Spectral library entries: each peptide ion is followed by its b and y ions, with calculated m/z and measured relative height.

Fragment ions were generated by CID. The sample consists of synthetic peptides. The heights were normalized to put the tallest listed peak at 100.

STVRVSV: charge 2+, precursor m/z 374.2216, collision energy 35
118.086;7 "y1"
189.087;37 "b2"
205.118;12 "y2"
280.182;1 "y5++"
288.155;2 "b3"
304.187;4 "y3"
315.682;19 "b6++"
330.706;4 "y6++"
444.257;7 "b4"
460.288;22 "y4"
543.325;21 "b5"
559.356;100 "y5"
630.357;33 "b6"
660.404;2 "y6"

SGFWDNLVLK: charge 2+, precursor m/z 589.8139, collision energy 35
260.197;15 "y2"
292.129;17 "b3"
293.700;1 "y5++"
359.265;11 "y3"
444.253;6 "y7++"
472.349;5 "y4"
478.208;17 "b4"
517.787;88 "y8++"
546.298;4 "y9++"
701.419;66 "y6"
707.278;2 "b6"
820.362;5 "b7"
887.499;100 "y7"
919.431;11 "b8"
1032.515;14 "b9"
1034.567;4 "y8"

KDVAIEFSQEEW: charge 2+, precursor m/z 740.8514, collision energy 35
244.129;3 "b2"
334.140;3 "y2"
343.198;5 "b3"
414.235;7 "b4"
463.182;5 "y3"
509.764;3 "b9++"
527.319;100 "b5"
574.285;3 "b10++"
591.241;6 "y4"
638.806;26 "b11++"
656.361;37 "b6"
678.273;30 "y5"
803.430;47 "b7"
825.341;34 "y6"
890.462;9 "b8"
954.384;90 "y7"
1018.520;15 "b9"
1067.468;10 "y8"
1138.505;6 "y9"
1147.563;22 "b10"
1237.573;2 "y10"
1276.606;48 "b11"

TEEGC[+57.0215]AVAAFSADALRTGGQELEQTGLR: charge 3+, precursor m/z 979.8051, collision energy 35
360.140;2 "b3"
574.331;2 "y5"
648.229;2 "b6"
703.373;3 "y6"
722.879;7 "y13++"
747.298;5 "b7"
779.421;4 "y14++"
814.939;3 "y15++"
816.457;3 "y7"
818.335;3 "b8"
825.383;1 "b16++"
872.453;4 "y16++"
889.372;6 "b9"
904.418;2 "b18++"
907.971;6 "y17++"
945.500;3 "y8"
951.487;23 "y18++"
1025.022;34 "y19++"
1036.440;3 "b10"
1060.540;33 "y20++"
1061.479;15 "b21++"
1096.059;100 "y21++"
1118.021;1 "b22++"
1123.472;1 "b11"
1130.580;2 "y10"
1145.593;40 "y22++"
1181.111;29 "y23++"
1182.542;17 "b23++"
1187.601;2 "y11"
1261.127;11 "y24++"
1288.649;2 "y12"
1289.638;28 "y25++"
1325.606;2 "b26++"
1354.159;30 "y26++"
1382.148;2 "b27++"

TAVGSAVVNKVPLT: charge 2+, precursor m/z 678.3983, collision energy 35
330.202;36 "y3"
429.271;2 "y4"
464.267;2 "b10++"
514.311;3 "y10++"
557.366;2 "y5"
562.327;12 "b12++"
586.320;3 "b7"
592.356;1 "y12++"
618.869;13 "b13++"
770.477;4 "y7"
869.545;3 "y8"
927.526;4 "b10"
1026.594;100 "b11"
1027.615;53 "y10"

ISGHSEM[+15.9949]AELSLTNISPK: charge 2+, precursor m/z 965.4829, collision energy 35
331.198;39 "y3"
395.204;16 "b4"
444.282;7 "y4"
479.700;3 "b9++"
482.236;16 "b5"
486.790;1 "y9++"
558.325;25 "y5"
611.278;25 "b6"
636.300;3 "b12++"
659.372;47 "y6"
660.347;9 "y12++"
686.824;5 "b13++"
724.869;3 "y13++"
743.846;8 "b14++"
758.314;21 "b7"
768.385;4 "y14++"
772.456;35 "y7"
800.388;8 "b15++"
829.351;32 "b8"
836.914;72 "y15++"
843.904;11 "b16++"
859.488;100 "y8"
865.425;77 "y16++"
892.430;12 "b17++"
908.941;40 "y17++"
958.393;19 "b9"
972.572;36 "y9"
1071.478;61 "b10"
1101.615;57 "y10"
1158.510;28 "b11"
1172.652;45 "y11"
1271.594;27 "b12"
1319.688;43 "y12"
1372.641;15 "b13"
1448.730;37 "y13"
1486.684;16 "b14"
1535.762;80 "y14"
1599.768;55 "b15"
1686.800;31 "b16"
1783.853;1 "b17"

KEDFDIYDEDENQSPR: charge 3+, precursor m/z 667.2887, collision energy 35
244.135;1 "y4++"
272.172;33 "y2"
301.156;3 "y5++"
359.204;59 "y3"
365.678;2 "y6++"
373.172;2 "b3"
374.679;1 "b6++"
423.191;6 "y7++"
456.211;3 "b7++"
487.262;23 "y4"
513.724;8 "b8++"
520.240;6 "b4"
545.226;11 "y9++"
578.246;11 "b9++"
601.305;32 "y5"
626.757;29 "y10++"
635.267;29 "b5"
683.299;3 "y11++"
700.280;17 "b11++"
730.348;18 "y6"
740.813;3 "y12++"
748.351;73 "b6"
757.302;24 "b12++"
814.347;1 "y13++"
821.331;100 "b13++"
845.375;18 "y7"
864.847;66 "b14++"
911.415;29 "b7"
913.374;5 "b15++"
936.382;2 "y15++"
974.417;6 "y8"
1026.442;15 "b8"
1089.444;9 "y9"
1155.484;8 "b9"
1252.508;2 "y10"
1270.511;5 "b10"
1399.554;4 "b11"
1513.597;2 "b12"

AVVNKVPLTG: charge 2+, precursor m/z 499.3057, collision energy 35
171.113;21 "b2"
177.087;15 "y2"
270.181;11 "b3"
354.724;3 "b7++"
384.224;6 "b4"
387.224;100 "y4"
411.266;3 "b8++"
414.253;80 "y8++"
461.790;85 "b9++"
463.787;5 "y9++"
486.292;24 "y5"
512.319;20 "b5"
611.388;98 "b6"
614.387;9 "y6"
708.440;2 "b7"
728.430;40 "y7"
821.524;37 "b8"
827.499;64 "y8"

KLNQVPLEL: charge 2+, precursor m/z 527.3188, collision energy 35
242.648;8 "b4++"
261.145;4 "y2"
340.708;8 "b6++"
356.229;1 "b3"
397.250;2 "b7++"
461.771;56 "b8++"
471.281;100 "y4"
484.288;9 "b4"
570.350;9 "y5"
583.356;98 "b5"
680.409;1 "b6"
793.493;15 "b7"
812.451;1 "y7"
922.536;22 "b8"

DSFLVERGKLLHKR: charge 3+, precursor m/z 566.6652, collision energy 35
175.119;10 "y1"
203.066;2 "b2"
220.640;2 "y3++"
277.182;2 "y4++"
303.214;6 "y2"
333.724;9 "y5++"
350.135;8 "b3"
397.772;1 "y6++"
424.219;3 "b7++"
426.282;1 "y7++"
440.273;15 "y3"
452.730;3 "b8++"
463.219;10 "b4"
504.333;24 "y8++"
516.777;5 "b9++"
553.357;19 "y4"
568.854;1 "y9++"
573.319;5 "b10++"
618.388;50 "y10++"
629.861;3 "b11++"
666.441;23 "y5"
674.930;100 "y11++"
691.330;3 "b6"
698.391;12 "b12++"
748.465;50 "y12++"
762.438;37 "b13++"
791.981;2 "y13++"
794.536;1 "y6"
847.431;2 "b7"
851.557;4 "y7"
904.452;2 "b8"
1032.547;4 "b9"

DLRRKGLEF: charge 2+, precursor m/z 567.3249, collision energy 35
335.211;2 "b5++"
420.264;2 "b7++"
453.269;3 "y7++"
484.785;14 "b8++"
509.811;100 "y8++"
593.329;2 "y5"
749.430;1 "y6"

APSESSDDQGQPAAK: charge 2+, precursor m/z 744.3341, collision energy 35
218.150;4 "y2"
256.129;3 "b3"
289.187;4 "y3"
385.172;10 "b4"
386.240;100 "y4"
472.204;6 "b5"
514.298;4 "y5"
552.252;3 "y11++"
559.236;3 "b6"
571.320;40 "y6"
616.773;1 "y12++"
660.289;3 "y13++"
674.263;39 "b7"
699.378;63 "y7"
708.815;49 "y14++"
789.290;51 "b8"
814.405;57 "y8"
917.348;17 "b9"
929.432;32 "y9"
974.370;4 "b10"
1016.464;39 "y10"
1102.428;56 "b11"
1103.496;62 "y11"
1232.539;10 "y12"
1270.518;9 "b13"
1319.571;20 "y13"
1341.555;11 "b14"

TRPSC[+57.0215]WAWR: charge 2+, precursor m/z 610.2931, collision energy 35
175.119;4 "y1"
258.156;16 "b2"
301.639;1 "b5++"
361.198;2 "y2"
430.198;1 "b7++"
432.235;3 "y3"
433.192;1 "y6++"
442.241;2 "b4"
481.719;21 "y7++"
523.237;4 "b8++"
559.769;8 "y8++"
602.271;55 "b5"
618.315;5 "y4"
778.345;6 "y5"
788.351;7 "b6"
859.388;22 "b7"
865.377;5 "y6"
962.430;100 "y7"
1045.467;19 "b8"

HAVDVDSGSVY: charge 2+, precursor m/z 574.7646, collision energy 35
182.081;19 "y1"
281.150;15 "y2"
434.693;8 "b9++"
484.228;100 "b10++"
512.235;8 "y5"
522.267;12 "b5"
627.262;8 "y6"
637.294;12 "b6"
724.326;4 "b7"
781.348;4 "b8"
868.380;35 "b9"
967.448;77 "b10"